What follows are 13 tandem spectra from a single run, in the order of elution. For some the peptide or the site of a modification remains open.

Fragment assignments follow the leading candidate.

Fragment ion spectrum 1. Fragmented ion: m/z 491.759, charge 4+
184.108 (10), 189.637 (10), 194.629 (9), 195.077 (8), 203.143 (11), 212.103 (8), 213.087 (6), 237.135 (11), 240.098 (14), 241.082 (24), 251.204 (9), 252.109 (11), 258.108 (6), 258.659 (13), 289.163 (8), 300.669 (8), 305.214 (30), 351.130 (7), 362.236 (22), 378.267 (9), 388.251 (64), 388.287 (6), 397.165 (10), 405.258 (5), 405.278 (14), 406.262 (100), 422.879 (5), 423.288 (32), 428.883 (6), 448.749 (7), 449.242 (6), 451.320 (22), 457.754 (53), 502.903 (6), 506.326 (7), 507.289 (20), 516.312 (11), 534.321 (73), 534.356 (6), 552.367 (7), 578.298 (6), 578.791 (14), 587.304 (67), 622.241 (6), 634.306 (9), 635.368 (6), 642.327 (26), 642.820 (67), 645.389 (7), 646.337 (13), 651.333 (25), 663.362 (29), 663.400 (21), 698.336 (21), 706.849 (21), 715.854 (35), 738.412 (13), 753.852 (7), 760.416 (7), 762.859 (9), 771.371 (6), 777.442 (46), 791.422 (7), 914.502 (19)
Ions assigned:
451.320: y1 +K[TMTpro]
552.367: y2 +T
663.400: y3 +E[Dehydrated]
777.442: y4 +N
914.502: y5 +H
457.754: y5++
507.289: y6++ +V
587.304: y7++ +C[Carbamidomethyl]
651.333: y8++ +Q
715.854: y9++ +E
406.262: b1 +[TMTpro]-T
534.321: b2 +Q
663.362: b3 +E
791.422: b4 +Q
534.356: y2-H2O
645.389: y3-H2O
760.416: y4-NH3
448.749: y5-H2O++
449.242: y5-NH3++
578.298: y7-H2O++
578.791: y7-NH3++
642.327: y8-H2O++
642.820: y8-NH3++
706.849: y9-H2O++
771.371: y10-NH3++
516.312: b2-H2O
646.337: b3-NH3
378.267: a1
506.326: a2
635.368: a3
195.077: int E[Dehydrated]T-H2O
213.087: int E[Dehydrated]T
237.135: int VH
240.098: int QE-H2O
252.109: int HN
258.108: int QE
397.165: int C[Carbamidomethyl]VH
305.214: tag ion
Leading candidate: [TMTpro]-TQEQC[Carbamidomethyl]VHNE[Dehydrated]TK[TMTpro], 65%; alternatively [TMTpro]-TQEQC[Carbamidomethyl]VHNET[Dehydrated]K[TMTpro], 25%
The fragments leave the site open.

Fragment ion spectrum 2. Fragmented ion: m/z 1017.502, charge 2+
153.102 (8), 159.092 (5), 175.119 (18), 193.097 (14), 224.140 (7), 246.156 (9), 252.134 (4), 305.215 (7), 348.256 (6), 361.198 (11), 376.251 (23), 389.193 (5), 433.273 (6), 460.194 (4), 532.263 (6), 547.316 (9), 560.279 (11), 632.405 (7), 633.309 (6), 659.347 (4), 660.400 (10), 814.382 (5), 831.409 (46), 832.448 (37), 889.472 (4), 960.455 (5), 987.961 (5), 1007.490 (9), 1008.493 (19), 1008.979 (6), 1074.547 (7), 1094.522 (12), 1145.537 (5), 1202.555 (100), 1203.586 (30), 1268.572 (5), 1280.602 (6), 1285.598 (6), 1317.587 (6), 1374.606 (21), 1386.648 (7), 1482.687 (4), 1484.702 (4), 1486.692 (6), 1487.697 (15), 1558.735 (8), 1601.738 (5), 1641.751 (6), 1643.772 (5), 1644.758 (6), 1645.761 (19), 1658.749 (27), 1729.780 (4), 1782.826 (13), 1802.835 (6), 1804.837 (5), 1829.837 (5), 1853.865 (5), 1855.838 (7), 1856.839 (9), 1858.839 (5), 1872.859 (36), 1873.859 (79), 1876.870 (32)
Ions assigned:
175.119: y1 +R
361.198: y2 +W
532.263: y4 +GN
633.309: y5 +T
831.409: y7 +PT
960.455: y8 +E
1145.537: y10 +GQ
1202.555: y11 +G
1317.587: y12 +D
1374.606: y13 +G
1487.697: y14 +I
1601.738: y16 +GG
1658.749: y17 +G
376.251: b1 +[TMTpro]-A
433.273: b2 +G
547.316: b4 +GG
660.400: b5 +I
832.448: b7 +GD
889.472: b8 +G
1074.547: b10 +GQ
1203.586: b11 +E
814.382: y7-NH3
348.256: a1
632.405: a5
1008.493: prec-H2O++
1008.979: prec-NH3++
159.092: immonium W
305.215: tag ion
Leading candidate: [TMTpro]-AGGGIGDGGQEPTTGNWR, 99%
Molecular formula: C79[13C]7H133N25[15N]2O30
Intensity explained: 54%
Cleavages seen: 13 of 17
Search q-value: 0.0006
Protein: Dynamin-1-like protein (Dnm1l, Q8K1M6)
Protein positions: 573-590
Termini: one end was not made by the enzyme

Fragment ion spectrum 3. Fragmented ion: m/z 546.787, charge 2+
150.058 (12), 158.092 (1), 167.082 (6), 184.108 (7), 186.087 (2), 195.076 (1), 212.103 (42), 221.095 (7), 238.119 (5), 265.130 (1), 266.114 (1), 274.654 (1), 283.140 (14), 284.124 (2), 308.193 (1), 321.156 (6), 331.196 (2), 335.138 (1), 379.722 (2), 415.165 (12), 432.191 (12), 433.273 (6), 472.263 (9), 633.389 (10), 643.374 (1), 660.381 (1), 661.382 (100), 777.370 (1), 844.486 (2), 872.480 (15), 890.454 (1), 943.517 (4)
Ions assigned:
150.058: y1 +M
221.095: y2 +A
335.138: y3 +N
432.191: y4 +P
433.273: b1 +[TMTpro]-Q
661.382: b3 +DL
872.480: b5 +PN
943.517: b6 +A
415.165: y4-NH3
643.374: b3-H2O
633.389: a3
844.486: a5
158.092: int NA-CO
184.108: int PN-CO
186.087: int NA
212.103: int PN
283.140: int PNA
Leading candidate: [TMTpro]-QDLPNAM, 99%
Molecular formula: C40[13C]7H78N10[15N]2O15S
Intensity explained: 86%
Cleavages seen: 5 of 6
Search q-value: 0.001
Termini: one end was not made by the enzyme

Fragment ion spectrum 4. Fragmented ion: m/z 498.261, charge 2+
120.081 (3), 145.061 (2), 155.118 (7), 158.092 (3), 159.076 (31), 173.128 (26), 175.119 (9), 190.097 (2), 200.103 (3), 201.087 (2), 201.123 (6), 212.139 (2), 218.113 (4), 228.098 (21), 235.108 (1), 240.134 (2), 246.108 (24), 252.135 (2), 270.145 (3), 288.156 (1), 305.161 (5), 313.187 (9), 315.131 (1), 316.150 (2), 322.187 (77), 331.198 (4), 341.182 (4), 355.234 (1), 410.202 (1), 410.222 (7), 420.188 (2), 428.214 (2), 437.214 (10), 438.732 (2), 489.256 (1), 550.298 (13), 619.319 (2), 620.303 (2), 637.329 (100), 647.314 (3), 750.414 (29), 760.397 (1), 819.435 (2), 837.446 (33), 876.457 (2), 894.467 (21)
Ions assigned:
175.119: y1 +R
322.187: y2 +F
437.214: y3 +D
550.298: y4 +L
637.329: y5 +S
750.414: y6 +I
837.446: y7 +S
894.467: y8 +G
159.076: b2 +TG
246.108: b3 +S
158.092: y1-NH3
305.161: y2-NH3
420.188: y3-NH3
619.319: y5-H2O
620.303: y5-NH3
819.435: y7-H2O
410.222: y7-H2O++
876.457: y8-H2O
438.732: y8-H2O++
228.098: b3-H2O
341.182: b4-H2O
428.214: b5-H2O
218.113: a3
489.256: prec-H2O++
145.061: int GS
173.128: int SI-CO
201.123: int SI
270.145: int SIS-H2O
288.156: int SIS
316.150: int SLD
120.081: immonium F
Leading candidate: TGSISLDFR, 99%
Molecular formula: C43H70N12O15
Intensity explained: 92%
Cleavages seen: 8 of 8
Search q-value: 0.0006

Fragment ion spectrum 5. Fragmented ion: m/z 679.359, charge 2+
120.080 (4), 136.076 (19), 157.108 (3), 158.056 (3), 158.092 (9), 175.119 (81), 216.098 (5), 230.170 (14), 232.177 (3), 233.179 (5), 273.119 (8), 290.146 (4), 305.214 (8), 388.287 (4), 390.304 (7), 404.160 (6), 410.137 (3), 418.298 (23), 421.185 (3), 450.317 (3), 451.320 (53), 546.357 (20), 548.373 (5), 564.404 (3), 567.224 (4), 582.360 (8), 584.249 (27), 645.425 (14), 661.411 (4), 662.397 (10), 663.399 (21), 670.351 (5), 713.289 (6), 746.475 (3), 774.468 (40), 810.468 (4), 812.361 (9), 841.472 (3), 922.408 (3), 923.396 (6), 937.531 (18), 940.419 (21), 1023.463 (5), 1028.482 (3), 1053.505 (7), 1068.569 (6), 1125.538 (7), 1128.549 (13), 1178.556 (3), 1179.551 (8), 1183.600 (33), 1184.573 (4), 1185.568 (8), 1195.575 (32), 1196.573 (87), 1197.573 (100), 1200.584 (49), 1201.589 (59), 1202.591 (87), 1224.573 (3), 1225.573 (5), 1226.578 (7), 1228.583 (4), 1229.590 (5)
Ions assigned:
175.119: y1 +R
290.146: y2 +D
421.185: y3 +M
584.249: y4 +Y
713.289: y5 +E
812.361: y6 +V
940.419: y7 +Q
418.298: b1 +[TMTpro]-I
546.357: b2 +Q
645.425: b3 +V
774.468: b4 +E
937.531: b5 +Y
1068.569: b6 +M
1183.600: b7 +D
157.108: y1-H2O
158.092: y1-NH3
273.119: y2-NH3
404.160: y3-NH3
567.224: y4-NH3
922.408: y7-H2O
923.396: y7-NH3
390.304: a1
746.475: a4
670.351: prec-H2O++
410.137: int YMD
136.076: immonium Y
305.214: tag ion
Leading candidate: [TMTpro]-IQVEYMDR, 99%
Molecular formula: C53[13C]7H97N13[15N]2O18S
Intensity explained: 37%
Cleavages seen: 7 of 7
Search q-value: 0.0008
Protein: Ubiquitin thioesterase OTUB1 (Otub1, Q7TQI3)
Protein positions: 231-238
Termini: one end was not made by the enzyme

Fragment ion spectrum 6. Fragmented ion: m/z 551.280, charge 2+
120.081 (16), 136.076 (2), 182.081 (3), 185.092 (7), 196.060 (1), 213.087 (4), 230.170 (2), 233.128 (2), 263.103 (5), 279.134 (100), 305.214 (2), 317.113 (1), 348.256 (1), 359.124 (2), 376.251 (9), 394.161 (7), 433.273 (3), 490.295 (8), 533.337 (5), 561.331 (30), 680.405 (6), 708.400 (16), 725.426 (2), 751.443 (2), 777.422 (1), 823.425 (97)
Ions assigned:
182.081: y1 +Y
279.134: y2 +P
394.161: y3 +D
376.251: b1 +[TMTpro]-A
433.273: b2 +G
490.295: b3 +G
561.331: b4 +A
708.400: b5 +F
823.425: b6 +D
348.256: a1
533.337: a4
680.405: a5
185.092: int DP-CO
213.087: int DP
263.103: int FD
120.081: immonium F
136.076: immonium Y
305.214: tag ion
Leading candidate: [TMTpro]-AGGAFDPY, 99%
Molecular formula: C45[13C]7H73N9[15N]2O15
Intensity explained: 96%
Cleavages seen: 7 of 7
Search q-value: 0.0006
Protein: Synaptogyrin-1 (Syngr1, O55100)
Protein positions: 11-18
Termini: one end was not made by the enzyme

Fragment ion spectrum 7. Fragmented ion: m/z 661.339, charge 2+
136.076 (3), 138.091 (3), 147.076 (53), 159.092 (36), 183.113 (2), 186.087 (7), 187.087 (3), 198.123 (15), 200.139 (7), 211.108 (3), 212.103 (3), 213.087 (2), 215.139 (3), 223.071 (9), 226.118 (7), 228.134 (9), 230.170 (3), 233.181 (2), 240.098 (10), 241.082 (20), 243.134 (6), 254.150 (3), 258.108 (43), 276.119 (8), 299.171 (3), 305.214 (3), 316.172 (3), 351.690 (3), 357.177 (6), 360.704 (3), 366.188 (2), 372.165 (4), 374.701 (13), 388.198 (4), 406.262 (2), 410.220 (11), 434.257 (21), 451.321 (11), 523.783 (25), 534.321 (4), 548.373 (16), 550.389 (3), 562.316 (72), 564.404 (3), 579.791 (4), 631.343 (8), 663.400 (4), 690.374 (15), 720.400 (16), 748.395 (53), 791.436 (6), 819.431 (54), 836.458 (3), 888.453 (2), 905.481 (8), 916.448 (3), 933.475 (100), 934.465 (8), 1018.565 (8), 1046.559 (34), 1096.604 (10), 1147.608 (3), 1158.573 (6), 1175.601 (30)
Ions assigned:
147.076: y1 +Q
276.119: y2 +E
434.257: b1 +[TMTpro]-E
562.316: b2 +Q
748.395: b3 +W
819.431: b4 +A
933.475: b5 +N
1046.559: b6 +L
1175.601: b7 +E
258.108: y2-H2O
916.448: b5-NH3
1158.573: b7-NH3
406.262: a1
534.321: a2
720.400: a3
791.436: a4
905.481: a5
1018.565: a6
1147.608: a7
186.087: int AN
200.139: int NL-CO
215.139: int LE-CO
228.134: int NL
243.134: int LE
299.171: int ANL
357.177: int NLE
372.165: int WAN
159.092: immonium W
305.214: tag ion
Leading candidate: [TMTpro]-EQWANLEQ, 99%
Molecular formula: C52[13C]7H89N13[15N]2O19
Intensity explained: 71%
Cleavages seen: 7 of 7
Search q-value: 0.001
Protein: Spectrin beta chain, non-erythrocytic 1 (Sptbn1, Q62261)
Protein positions: 724-731
Termini: one end was not made by the enzyme

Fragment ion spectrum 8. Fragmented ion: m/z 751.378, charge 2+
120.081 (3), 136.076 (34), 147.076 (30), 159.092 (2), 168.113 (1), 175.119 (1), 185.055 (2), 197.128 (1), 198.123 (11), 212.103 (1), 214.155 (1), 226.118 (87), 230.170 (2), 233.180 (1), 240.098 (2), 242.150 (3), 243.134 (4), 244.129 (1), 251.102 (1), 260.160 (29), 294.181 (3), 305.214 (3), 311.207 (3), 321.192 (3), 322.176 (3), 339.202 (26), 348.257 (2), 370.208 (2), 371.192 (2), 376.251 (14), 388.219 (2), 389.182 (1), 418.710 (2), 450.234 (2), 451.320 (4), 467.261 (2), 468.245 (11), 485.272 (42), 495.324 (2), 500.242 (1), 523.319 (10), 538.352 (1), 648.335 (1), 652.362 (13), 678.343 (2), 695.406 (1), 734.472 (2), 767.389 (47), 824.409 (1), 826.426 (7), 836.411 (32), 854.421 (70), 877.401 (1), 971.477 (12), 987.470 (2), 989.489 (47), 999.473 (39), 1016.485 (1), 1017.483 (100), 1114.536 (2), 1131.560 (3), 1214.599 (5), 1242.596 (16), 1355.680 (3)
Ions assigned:
147.076: y1 +Q
260.160: y2 +L
388.219: y3 +Q
485.272: y4 +P
648.335: y5 +Y
376.251: b1 +[TMTpro]-A
523.319: b2 +F
652.362: b3 +E
767.389: b4 +D
854.421: b5 +S
1017.483: b6 +Y
1114.536: b7 +P
1242.596: b8 +Q
1355.680: b9 +L
242.150: y2-H2O
243.134: y2-NH3
370.208: y3-H2O
371.192: y3-NH3
467.261: y4-H2O
468.245: y4-NH3
836.411: b5-H2O
999.473: b6-H2O
348.257: a1
495.324: a2
826.426: a5
989.489: a6
1214.599: a8
198.123: int PQ-CO
226.118: int PQ
251.102: int SY
339.202: int PQL
389.182: int YPQ
120.081: immonium F
136.076: immonium Y
305.214: tag ion
Leading candidate: [TMTpro]-AFEDSYPQLQ, 99%
Molecular formula: C62[13C]7H101N13[15N]2O22
Intensity explained: 92%
Cleavages seen: 9 of 9
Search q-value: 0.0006
Protein: VPS35 endosomal protein-sorting factor-like (Vps35l, Q8BWQ6)
Protein positions: 538-547
Termini: one end was not made by the enzyme

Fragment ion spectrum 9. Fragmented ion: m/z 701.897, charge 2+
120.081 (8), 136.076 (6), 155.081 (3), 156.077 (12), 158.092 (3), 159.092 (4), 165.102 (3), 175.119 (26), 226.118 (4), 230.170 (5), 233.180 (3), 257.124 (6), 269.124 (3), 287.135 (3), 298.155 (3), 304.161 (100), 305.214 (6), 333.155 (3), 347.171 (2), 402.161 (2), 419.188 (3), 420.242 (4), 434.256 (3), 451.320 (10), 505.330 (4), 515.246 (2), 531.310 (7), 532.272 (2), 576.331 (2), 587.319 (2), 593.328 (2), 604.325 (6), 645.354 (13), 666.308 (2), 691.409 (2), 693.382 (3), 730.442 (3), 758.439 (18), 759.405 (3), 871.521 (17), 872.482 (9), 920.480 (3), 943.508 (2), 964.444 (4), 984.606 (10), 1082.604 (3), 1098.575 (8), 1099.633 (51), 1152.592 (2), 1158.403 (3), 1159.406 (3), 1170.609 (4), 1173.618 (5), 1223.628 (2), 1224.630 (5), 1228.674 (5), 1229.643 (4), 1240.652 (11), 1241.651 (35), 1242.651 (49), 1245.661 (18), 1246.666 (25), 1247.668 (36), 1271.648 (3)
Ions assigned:
175.119: y1 +R
304.161: y2 +E
419.188: y3 +D
532.272: y4 +L
872.482: y7 +NLL
531.310: b2 +[TMTpro]-PE
645.354: b3 +N
758.439: b4 +L
871.521: b5 +L
984.606: b6 +L
1099.633: b7 +D
1228.674: b8 +E
158.092: y1-NH3
287.135: y2-NH3
402.161: y3-NH3
515.246: y4-NH3
1082.604: b7-NH3
730.442: a4
693.382: prec-NH3++
305.214: tag ion
Leading candidate: [TMTpro]-PENLLLDER, 99%
Molecular formula: C55[13C]7H104N14[15N]2O20
Intensity explained: 47%
Cleavages seen: 7 of 8
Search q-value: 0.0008

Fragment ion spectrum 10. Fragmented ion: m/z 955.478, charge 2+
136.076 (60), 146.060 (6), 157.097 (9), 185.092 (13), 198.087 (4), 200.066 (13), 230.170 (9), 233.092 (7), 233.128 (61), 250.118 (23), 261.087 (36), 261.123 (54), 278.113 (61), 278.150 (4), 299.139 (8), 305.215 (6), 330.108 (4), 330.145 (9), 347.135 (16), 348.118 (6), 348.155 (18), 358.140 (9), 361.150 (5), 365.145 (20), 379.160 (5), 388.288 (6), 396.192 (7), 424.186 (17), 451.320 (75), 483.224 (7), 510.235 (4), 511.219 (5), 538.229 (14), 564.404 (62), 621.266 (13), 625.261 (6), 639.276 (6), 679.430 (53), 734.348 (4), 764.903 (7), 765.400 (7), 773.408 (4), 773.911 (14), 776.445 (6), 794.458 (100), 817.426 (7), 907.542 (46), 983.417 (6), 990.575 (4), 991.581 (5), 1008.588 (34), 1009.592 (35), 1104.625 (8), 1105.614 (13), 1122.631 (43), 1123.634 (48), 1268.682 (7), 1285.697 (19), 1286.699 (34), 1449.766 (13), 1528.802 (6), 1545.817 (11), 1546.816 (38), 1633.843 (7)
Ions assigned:
451.320: y1 +K[TMTpro]
564.404: y2 +L
679.430: y3 +D
794.458: y4 +D
907.542: y5 +I
1008.588: y6 +T
1122.631: y7 +N
1285.697: y8 +Y
1545.817: y10 +PY
773.408: y10++
278.113: b2 +NY
365.145: b3 +S
625.261: b5 +PY
776.445: y4-H2O
990.575: y6-H2O
1104.625: y7-H2O
1105.614: y7-NH3
764.903: y10-NH3++
261.087: b2-NH3
347.135: b3-H2O
348.118: b3-NH3
250.118: a2
157.097: int SP-CO
185.092: int SP
233.128: int PY-CO
261.123: int PY
330.145: int YSP-H2O
348.155: int YSP
361.150: int YNT-H2O
379.160: int YNT
424.186: int PYY
511.219: int YSPY
538.229: int PYYN
639.276: int PYYNT
136.076: immonium Y
305.215: tag ion
765.400: y10-NH3++ isotope
991.581: y6-H2O isotope
1009.592: y6 isotope
1123.634: y7 isotope
Leading candidate: NYSPYYNTIDDLK[TMTpro], 99%
Molecular formula: C81[13C]7H129N17[15N]2O28
Intensity explained: 81%
Cleavages seen: 10 of 12
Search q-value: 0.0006
Protein: Keratin, type I cytoskeletal 9 (KRT9, P35527)
Protein positions: 200-212

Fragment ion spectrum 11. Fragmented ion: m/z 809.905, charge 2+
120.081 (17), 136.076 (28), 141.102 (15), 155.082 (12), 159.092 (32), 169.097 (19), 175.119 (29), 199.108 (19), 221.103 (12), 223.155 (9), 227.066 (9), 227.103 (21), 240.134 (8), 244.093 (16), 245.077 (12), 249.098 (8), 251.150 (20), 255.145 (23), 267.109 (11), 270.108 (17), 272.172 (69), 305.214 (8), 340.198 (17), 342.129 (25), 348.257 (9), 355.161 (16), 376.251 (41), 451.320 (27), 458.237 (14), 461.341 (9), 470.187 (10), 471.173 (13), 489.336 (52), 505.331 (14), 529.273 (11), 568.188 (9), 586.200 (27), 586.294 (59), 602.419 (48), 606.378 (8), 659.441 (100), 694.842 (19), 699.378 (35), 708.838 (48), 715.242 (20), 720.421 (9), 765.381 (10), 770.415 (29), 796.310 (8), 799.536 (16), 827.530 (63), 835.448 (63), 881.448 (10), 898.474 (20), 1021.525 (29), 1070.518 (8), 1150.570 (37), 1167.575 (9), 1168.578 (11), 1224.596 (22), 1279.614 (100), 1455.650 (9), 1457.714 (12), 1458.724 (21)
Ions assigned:
340.198: y3 +HLA
505.331: b2 +[TMTpro]-SL
606.378: b3 +T
720.421: b4 +N
835.448: b5 +D
1021.525: b6 +W
1150.570: b7 +E
1279.614: b8 +E
708.838: b9++ +H
765.381: b10++ +L
159.092: immonium W
305.214: tag ion
Leading candidate: [TMTpro]-SLTNDWEEHLA, 99%
Molecular formula: C65[13C]7H108N16[15N]2O24
Intensity explained: 25%
Cleavages seen: 9 of 10
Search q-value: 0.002
Protein: Heat shock protein HSP 90-alpha (Hsp90aa1, P07901)
Protein positions: 316-326
Termini: one end was not made by the enzyme

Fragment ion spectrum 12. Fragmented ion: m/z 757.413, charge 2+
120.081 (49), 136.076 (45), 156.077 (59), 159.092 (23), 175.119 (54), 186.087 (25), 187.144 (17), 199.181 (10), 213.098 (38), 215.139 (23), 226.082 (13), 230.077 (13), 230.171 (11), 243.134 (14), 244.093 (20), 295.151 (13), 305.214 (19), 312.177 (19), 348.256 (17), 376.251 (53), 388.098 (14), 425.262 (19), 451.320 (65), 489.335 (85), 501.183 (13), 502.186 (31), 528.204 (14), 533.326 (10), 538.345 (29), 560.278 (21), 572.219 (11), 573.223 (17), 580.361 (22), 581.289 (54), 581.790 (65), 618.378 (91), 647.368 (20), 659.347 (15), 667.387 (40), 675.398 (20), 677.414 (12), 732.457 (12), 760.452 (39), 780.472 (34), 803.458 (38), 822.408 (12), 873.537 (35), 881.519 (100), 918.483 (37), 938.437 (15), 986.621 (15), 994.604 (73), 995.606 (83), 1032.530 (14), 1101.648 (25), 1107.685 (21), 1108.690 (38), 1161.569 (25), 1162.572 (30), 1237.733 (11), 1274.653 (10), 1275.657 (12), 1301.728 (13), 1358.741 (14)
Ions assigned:
156.077: y1 +H
213.098: y2 +G
528.204: y5 +DAE
533.326: b2 +[TMTpro]-LD
647.368: b3 +N
760.452: b4 +I
873.537: b5 +L
986.621: b6 +L
1101.648: b7 +D
1301.728: b9 +AE
1358.741: b10 +G
732.457: a4
305.214: tag ion
Leading candidate: [TMTpro]-LDNILLDAEGH, 90%
Molecular formula: C60[13C]7H109N15[15N]2O22
Intensity explained: 16%
Cleavages seen: 8 of 10
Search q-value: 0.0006
Protein: Protein kinase C epsilon type (Prkce, P16054)
Protein positions: 535-545
Termini: one end was not made by the enzyme

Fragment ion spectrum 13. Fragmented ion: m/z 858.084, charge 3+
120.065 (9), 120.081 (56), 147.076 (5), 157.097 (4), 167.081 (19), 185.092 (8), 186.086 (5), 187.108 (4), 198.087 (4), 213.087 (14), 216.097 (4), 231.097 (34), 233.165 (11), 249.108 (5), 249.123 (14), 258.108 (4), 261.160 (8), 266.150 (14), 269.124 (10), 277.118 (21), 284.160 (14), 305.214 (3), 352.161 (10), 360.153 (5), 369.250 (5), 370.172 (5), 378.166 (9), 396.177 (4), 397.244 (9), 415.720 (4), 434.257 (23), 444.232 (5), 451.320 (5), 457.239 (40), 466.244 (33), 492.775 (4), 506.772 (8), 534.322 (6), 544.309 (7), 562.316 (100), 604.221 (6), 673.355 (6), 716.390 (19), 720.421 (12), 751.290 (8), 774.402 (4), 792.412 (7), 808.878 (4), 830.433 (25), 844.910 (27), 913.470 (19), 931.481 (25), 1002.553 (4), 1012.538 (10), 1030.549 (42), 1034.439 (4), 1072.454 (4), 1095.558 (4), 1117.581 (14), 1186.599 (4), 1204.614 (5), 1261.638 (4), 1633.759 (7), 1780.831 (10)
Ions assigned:
120.065: y1 +T
249.108: y2 +E
396.177: y3 +F
792.412: y7
434.257: b1 +[TMTpro]-E
562.316: b2 +Q
716.390: b4 +PG
830.433: b5 +N
931.481: b6 +T
1030.549: b7 +V
1117.581: b8 +S
1204.614: b9 +S
1261.638: b10 +G
1633.759: b13 +QED
1780.831: b14 +F
231.097: y2-H2O
378.166: y3-H2O
774.402: y7-H2O
544.309: b2-H2O
913.470: b6-H2O
1012.538: b7-H2O
1186.599: b9-H2O
534.322: a2
1002.553: a7
157.097: int PS-CO
167.081: int PS-H2O
185.092: int PS
186.086: int GQ
187.108: int VS
198.087: int NT-H2O
216.097: int NT
233.165: int LF-CO
249.123: int FE-CO
258.108: int QE
261.160: int LF
266.150: int PSV-H2O
269.124: int PGN
277.118: int FE
284.160: int PSV
360.153: int DFP
370.172: int PGNT
397.244: int PSVL
673.355: int PSVLFE
120.081: immonium F
305.214: tag ion
Leading candidate: [TMTpro]-EQPGNTVSSGQEDFPSVLFET, 99%
Molecular formula: C106[13C]7H171N25[15N]2O41
Intensity explained: 76%
Cleavages seen: 14 of 20
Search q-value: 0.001
Protein: Reticulon-4 (Rtn4, Q99P72)
Protein positions: 195-215
Termini: one end was not made by the enzyme

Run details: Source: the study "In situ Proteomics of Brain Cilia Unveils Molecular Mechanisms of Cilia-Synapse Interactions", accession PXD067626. The sample was prepared from Mus musculus. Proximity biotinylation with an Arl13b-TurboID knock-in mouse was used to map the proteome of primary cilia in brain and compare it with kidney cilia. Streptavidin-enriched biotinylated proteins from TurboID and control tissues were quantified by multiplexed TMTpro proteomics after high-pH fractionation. Sample details: extract: streptavidin-enriched biotinylated proteins; fraction: fraction 3. Protein cleavage by trypsin. Fragmentation technique: HCD.